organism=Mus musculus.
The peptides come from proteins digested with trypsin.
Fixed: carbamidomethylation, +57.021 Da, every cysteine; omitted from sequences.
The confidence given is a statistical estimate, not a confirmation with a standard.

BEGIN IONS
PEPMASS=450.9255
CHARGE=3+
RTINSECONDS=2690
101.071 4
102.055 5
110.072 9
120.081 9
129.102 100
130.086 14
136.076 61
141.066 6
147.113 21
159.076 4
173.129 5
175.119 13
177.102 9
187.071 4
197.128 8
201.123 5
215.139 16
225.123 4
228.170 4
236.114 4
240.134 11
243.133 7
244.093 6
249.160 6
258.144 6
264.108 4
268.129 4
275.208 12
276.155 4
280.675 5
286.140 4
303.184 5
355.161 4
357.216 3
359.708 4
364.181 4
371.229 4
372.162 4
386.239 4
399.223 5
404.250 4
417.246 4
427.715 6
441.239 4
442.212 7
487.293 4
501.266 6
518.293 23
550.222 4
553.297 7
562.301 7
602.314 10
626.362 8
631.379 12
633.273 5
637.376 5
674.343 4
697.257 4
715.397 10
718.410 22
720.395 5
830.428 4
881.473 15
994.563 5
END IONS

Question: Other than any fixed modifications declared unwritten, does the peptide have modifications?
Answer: No, none.

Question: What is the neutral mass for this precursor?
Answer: 1349.755 Da, i.e. (m/z − 1.00728) × 3.

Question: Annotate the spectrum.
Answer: 147.113 (y1), 275.208 (y2), 404.250 (y3), 518.293 (y4), 631.379 (y5), 718.410 (y6), 359.708 (y6^2), 881.473 (y7), 441.239 (y7^2), 994.563 (y8), 562.301 (y9^2), 228.170 (b2), 357.216 (b3), 720.395 (b6), 417.246 (b7^2), 129.102 (y1-H2O), 130.086 (y1-NH3), 386.239 (y3-H2O), 501.266 (y4-NH3), 553.297 (y9-H2O^2), 173.129 (internal-SL-CO), 201.123 (internal-SL), 215.139 (internal-EL-CO), 225.123 (internal-EL-H2O), 240.134 (internal-KE-H2O), 243.133 (internal-EL), 244.093 (internal-NE), 258.144 (internal-KE), 371.229 (internal-KEL), 102.055 (imm(E)), 136.076 (imm(Y))

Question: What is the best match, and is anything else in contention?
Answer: VKELYSLNEKK (prob. 99%)

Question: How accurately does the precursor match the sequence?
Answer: m/z calculated: 450.9258. Resulting error: -0.6 ppm.